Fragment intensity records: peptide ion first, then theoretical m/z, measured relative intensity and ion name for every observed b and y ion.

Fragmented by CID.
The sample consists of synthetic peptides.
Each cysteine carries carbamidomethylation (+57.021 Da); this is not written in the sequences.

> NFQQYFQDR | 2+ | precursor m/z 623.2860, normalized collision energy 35
175.119=1% <y1>
262.119=31% <b2>
283.140=1% <y4++>
290.146=23% <y2>
364.672=1% <y5++>
390.177=36% <b3>
418.204=42% <y3>
492.730=45% <y7++>
518.236=32% <b4>
565.273=88% <y4>
566.265=46% <y8++>
681.299=41% <b5>
728.336=91% <y5>
828.367=16% <b6>
856.395=98% <y6>
956.426=14% <b7>
984.453=100% <y7>
1071.453=5% <b8>
1131.522=1% <y8>

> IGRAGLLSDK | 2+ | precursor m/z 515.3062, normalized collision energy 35
147.113=5% <y1>
171.113=3% <b2>
228.140=10% <b5++>
262.140=15% <y2>
288.174=46% <y5++>
327.214=13% <b3>
341.224=7% <b7++>
349.172=23% <y3>
352.203=4% <y7++>
398.251=38% <b4>
430.253=100% <y8++>
442.253=19% <b9++>
455.272=7% <b5>
458.764=40% <y9++>
462.256=12% <y4>
568.357=24% <b6>
575.340=8% <y5>
632.361=13% <y6>
681.441=42% <b7>
703.398=12% <y7>
768.473=39% <b8>
859.500=2% <y8>
883.500=56% <b9>
916.521=5% <y9>

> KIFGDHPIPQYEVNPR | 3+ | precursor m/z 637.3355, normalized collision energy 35
195.131=1% <b3++>
242.186=1% <b2>
243.145=1% <y4++>
272.172=1% <y2>
281.155=1% <b5++>
307.666=1% <y5++>
349.685=1% <b6++>
386.215=2% <y3>
389.198=2% <y6++>
389.255=2% <b3>
398.211=2% <b7++>
446.276=3% <b4>
453.227=1% <y7++>
454.753=29% <b8++>
485.283=3% <y4>
501.754=100% <y8++>
558.296=1% <y9++>
561.303=1% <b5>
567.309=4% <b10++>
606.822=5% <y10++>
614.326=4% <y5>
675.352=1% <y11++>
698.362=8% <b6>
713.362=2% <b12++>
732.865=1% <y12++>
761.376=1% <y13++>
762.896=1% <b13++>
777.389=12% <y6>
795.415=1% <b7>
819.917=1% <b14++>
834.910=16% <y14++>
868.444=1% <b15++>
891.452=27% <y15++>
905.448=2% <y7>
908.499=68% <b8>
1002.500=30% <y8>
1005.552=1% <b9>
1115.584=1% <y9>
1133.610=1% <b10>
1212.637=1% <y10>
1296.674=1% <b11>

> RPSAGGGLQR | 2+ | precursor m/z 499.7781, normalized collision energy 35
175.119=30% <y1>
235.130=1% <b5++>
254.161=5% <b2>
263.640=1% <b6++>
292.151=2% <b7++>
294.167=1% <y6++>
303.178=1% <y2>
329.685=5% <y7++>
341.193=4% <b3>
348.693=38% <b8++>
373.201=33% <y8++>
412.230=55% <b4>
412.722=55% <b9++>
416.262=5% <y3>
421.728=18% <y9++>
469.252=22% <b5>
473.283=13% <y4>
526.273=4% <b6>
530.305=8% <y5>
583.295=19% <b7>
587.326=100% <y6>
658.363=10% <y7>
696.379=1% <b8>
745.395=1% <y8>
824.437=68% <b9>
842.448=16% <y9>

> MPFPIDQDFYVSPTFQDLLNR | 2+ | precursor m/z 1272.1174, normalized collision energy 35
376.169=1% <b3>
402.246=1% <y3>
473.222=2% <b4>
515.330=5% <y4>
586.306=2% <b5>
630.357=3% <y5>
645.346=1% <y11++>
701.333=5% <b6>
758.416=4% <y6>
829.391=2% <b7>
857.925=1% <y14++>
905.484=4% <y7>
921.955=2% <y15++>
944.418=7% <b8>
979.468=1% <y16++>
1006.532=1% <y8>
1036.010=1% <y17++>
1091.487=4% <b9>
1103.584=34% <y9>
1190.616=43% <y10>
1206.597=5% <y20++>
1254.550=100% <b10>
1289.685=17% <y11>
1353.618=13% <b11>
1440.650=7% <b12>
1452.748=9% <y12>
1599.817=10% <y13>
1638.751=1% <b14>
1714.844=5% <y14>
1785.819=2% <b15>
1842.902=7% <y15>
1913.878=2% <b16>
1957.929=5% <y16>

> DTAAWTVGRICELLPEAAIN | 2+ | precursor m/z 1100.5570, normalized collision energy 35
317.182=1% <y3>
359.156=1% <b4>
388.219=1% <y4>
517.262=1% <y5>
536.283=1% <b10++>
545.235=1% <b5>
614.314=53% <y6>
616.298=1% <b11++>
646.283=1% <b6>
680.819=1% <b12++>
727.398=17% <y7>
728.385=5% <y13++>
737.361=3% <b13++>
745.352=1% <b7>
793.903=5% <b14++>
802.373=1% <b8>
840.483=3% <y8>
842.430=1% <b15++>
906.951=2% <b16++>
921.483=7% <y16++>
942.470=16% <b17++>
957.001=1% <y17++>
958.474=4% <b9>
969.525=9% <y9>
977.988=56% <b18++>
992.520=1% <y18++>
1034.530=36% <b19++>
1043.043=3% <y19++>
1071.558=11% <b10>
1129.556=4% <y10>
1231.589=6% <b11>
1242.640=2% <y11>
1360.631=7% <b12>
1398.741=1% <y12>
1455.762=4% <y13>
1473.715=26% <b13>
1554.831=1% <y14>
1586.800=100% <b14>
1655.879=1% <y15>
1683.852=1% <b15>
1812.895=2% <b16>
1841.958=1% <y16>
1883.932=2% <b17>
1912.995=1% <y17>
1954.969=1% <b18>

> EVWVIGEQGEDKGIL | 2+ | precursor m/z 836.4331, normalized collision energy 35
245.186=1% <y2>
302.207=1% <y3>
366.200=1% <y7++>
415.198=3% <b3>
430.230=1% <y8++>
430.302=1% <y4>
514.266=7% <b4>
523.262=1% <y10++>
545.329=1% <y5>
627.350=7% <b5>
629.338=1% <y12++>
674.372=1% <y6>
684.372=2% <b6>
685.833=3% <b12++>
714.344=75% <b13++>
722.378=7% <y13++>
731.393=3% <y7>
770.886=100% <b14++>
813.414=3% <b7>
859.452=1% <y8>
941.473=3% <b8>
988.495=1% <y9>
998.494=1% <b9>
1045.516=13% <y10>
1127.537=2% <b10>
1158.600=5% <y11>
1242.564=2% <b11>
1257.668=2% <y12>
1370.659=3% <b12>
1427.680=21% <b13>
1443.748=1% <y13>
1540.764=1% <b14>
1542.816=1% <y14>

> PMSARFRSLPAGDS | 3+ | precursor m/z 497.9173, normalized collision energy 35
221.077=2% <y2>
229.101=1% <b2>
272.139=1% <b5++>
278.098=1% <y3>
316.133=1% <b3>
349.135=1% <y4>
387.170=1% <b4>
423.724=1% <b7++>
446.188=5% <y5>
467.240=2% <b8++>
475.241=1% <y9++>
523.782=6% <b9++>
543.271=1% <b5>
553.291=1% <y10++>
559.272=1% <y6>
572.308=2% <b10++>
588.810=1% <y11++>
607.827=18% <b11++>
632.326=13% <y12++>
636.338=43% <b12++>
646.304=1% <y7>
693.851=100% <b13++>
697.846=6% <y13++>
802.405=1% <y8>
846.440=1% <b7>
933.472=1% <b8>
949.474=1% <y9>
1143.609=1% <b10>

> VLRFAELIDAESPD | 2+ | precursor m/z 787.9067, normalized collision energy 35
231.098=21% <y2>
318.130=32% <y3>
369.261=4% <b3>
415.250=1% <b7++>
447.172=6% <y4>
516.329=5% <b4>
518.209=5% <y5>
529.306=5% <b9++>
564.824=6% <b10++>
587.366=8% <b5>
629.346=12% <b11++>
633.236=43% <y6>
672.862=17% <b12++>
716.409=14% <b6>
721.388=46% <b13++>
738.372=5% <y13++>
746.320=17% <y7>
829.493=18% <b7>
859.404=8% <y8>
942.577=100% <b8>
988.447=5% <y9>
1057.604=18% <b9>
1059.484=5% <y10>
1128.641=18% <b10>
1206.552=3% <y11>
1257.684=56% <b11>
1344.716=86% <b12>
1362.654=2% <y12>
1441.769=1% <b13>
1475.738=1% <y13>